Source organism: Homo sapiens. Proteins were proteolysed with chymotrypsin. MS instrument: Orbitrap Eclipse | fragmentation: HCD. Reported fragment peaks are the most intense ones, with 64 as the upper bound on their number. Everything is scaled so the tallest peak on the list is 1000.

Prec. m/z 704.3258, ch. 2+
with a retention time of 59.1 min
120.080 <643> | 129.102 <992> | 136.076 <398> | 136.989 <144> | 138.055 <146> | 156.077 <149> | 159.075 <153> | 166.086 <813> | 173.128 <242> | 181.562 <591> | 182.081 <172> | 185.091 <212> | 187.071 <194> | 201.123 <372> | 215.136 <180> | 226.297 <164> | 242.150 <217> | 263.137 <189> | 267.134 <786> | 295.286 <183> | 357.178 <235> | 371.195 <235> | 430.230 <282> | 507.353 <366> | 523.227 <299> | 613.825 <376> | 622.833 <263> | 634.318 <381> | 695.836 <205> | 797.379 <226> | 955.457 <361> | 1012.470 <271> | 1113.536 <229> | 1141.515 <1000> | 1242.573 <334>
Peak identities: imm(F) at 120.080, imm(Y) at 136.076, GT internal at 159.075, y(1) at 166.086, GE internal at 187.071, y(2) at 267.134, b(4) at 430.230, b(6) at 634.318, b(7) at 797.379, b(9) at 955.457, b(10) at 1012.470, b(11) at 1141.515, b(12) at 1242.573
Top candidate: KVSDGFYGTGETF
Confidence in the match: secure, 99%
Modified residues: none | Formula: C64H90N14O22 | Precursor mass error: +1.2 ppm | Observed mass: 1406.637 Da | Order not shown by the fragments: K1-D4, G5-F6, G8-T9